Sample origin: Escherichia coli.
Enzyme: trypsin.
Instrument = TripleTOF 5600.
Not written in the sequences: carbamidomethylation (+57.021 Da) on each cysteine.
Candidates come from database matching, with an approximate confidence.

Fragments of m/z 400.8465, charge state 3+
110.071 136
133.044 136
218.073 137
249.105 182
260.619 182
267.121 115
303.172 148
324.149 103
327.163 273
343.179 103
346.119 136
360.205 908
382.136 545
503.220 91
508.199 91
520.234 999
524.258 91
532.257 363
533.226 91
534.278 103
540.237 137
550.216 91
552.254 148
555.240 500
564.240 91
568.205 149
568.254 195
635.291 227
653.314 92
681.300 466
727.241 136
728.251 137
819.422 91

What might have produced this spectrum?
* DEHWICGQR (confidence 0.98)

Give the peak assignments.
y2 at 303.172; y3 at 360.205; y4 at 520.234; y4++ at 260.619; b3 at 382.136; b4 at 568.205; b5 at 681.300; y3-NH3 at 343.179; CGQ internal at 346.119; imm. H at 110.071; imm. C(cam) at 133.044

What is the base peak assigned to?
What appears at m/z 520.234 is y4, namely the last 4 residues (CGQR), charge 1+.

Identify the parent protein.
Glutathione S-transferase GstA (gstA, P0A9D3), residues 142 to 150.